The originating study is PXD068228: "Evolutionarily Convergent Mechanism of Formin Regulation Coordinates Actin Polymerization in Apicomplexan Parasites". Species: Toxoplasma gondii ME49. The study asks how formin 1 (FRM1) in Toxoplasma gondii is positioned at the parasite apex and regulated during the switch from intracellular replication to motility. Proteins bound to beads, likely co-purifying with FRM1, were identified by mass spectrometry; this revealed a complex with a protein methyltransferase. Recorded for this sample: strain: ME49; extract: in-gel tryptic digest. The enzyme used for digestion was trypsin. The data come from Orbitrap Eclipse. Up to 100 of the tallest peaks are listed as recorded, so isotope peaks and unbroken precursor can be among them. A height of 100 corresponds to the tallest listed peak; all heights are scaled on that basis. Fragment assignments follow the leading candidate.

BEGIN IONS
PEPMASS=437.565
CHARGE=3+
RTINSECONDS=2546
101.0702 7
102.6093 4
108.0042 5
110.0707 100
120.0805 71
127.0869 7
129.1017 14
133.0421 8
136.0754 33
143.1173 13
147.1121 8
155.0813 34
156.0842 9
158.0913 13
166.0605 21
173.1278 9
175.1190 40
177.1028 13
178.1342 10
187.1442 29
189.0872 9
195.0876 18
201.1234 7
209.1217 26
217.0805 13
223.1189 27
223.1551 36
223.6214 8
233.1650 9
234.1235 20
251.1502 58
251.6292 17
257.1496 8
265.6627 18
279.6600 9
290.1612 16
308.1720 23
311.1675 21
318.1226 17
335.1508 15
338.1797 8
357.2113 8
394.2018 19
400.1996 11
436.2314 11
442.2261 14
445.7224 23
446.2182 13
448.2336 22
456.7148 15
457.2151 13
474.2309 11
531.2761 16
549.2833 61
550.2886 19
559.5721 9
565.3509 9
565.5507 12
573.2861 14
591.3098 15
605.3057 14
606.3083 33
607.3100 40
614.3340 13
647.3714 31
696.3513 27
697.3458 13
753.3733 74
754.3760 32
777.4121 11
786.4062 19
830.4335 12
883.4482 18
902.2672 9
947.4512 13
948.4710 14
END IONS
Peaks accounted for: 175.1190 [y1] | 335.1508 [y2] | 448.2336 [y3] | 549.2833 [y4] | 696.3513 [y5] | 753.3733 [y6] | 445.7224 [y7++] | 947.4512 [y8] | 474.2309 [y8++] | 251.1502 [b2] | 279.6600 [b5++] | 308.1720 [b6++] | 158.0913 [y1-NH3] | 318.1226 [y2-NH3] | 531.2761 [y4-H2O] | 223.1551 [a2] | 195.0876 [GH internal] | 110.0707 [Imm-H] | 120.0805 [Imm-F] | 133.0421 [Imm-C(cam)] | 550.2886 [y4 isotope] | 754.3760 [y6 isotope]
First choice: LHLGHGFTLC[Carbamidomethyl]R
How sure: very high, 99%
Alternative assignments: n/a
Modified residues: carbamidomethylation on C10
Theoretical neutral mass: 1309.6714 Da
Intensity explained: 46%
Cleavages seen: 9 of 10
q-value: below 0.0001
Protein: leucine--tRNA ligase (TGME49_292080, S8GI40)
Protein positions: 160-170
Protein's organism: Toxoplasma gondii
Measured neutral mass: 1309.673 Da
Order not shown by the fragments: L1-H2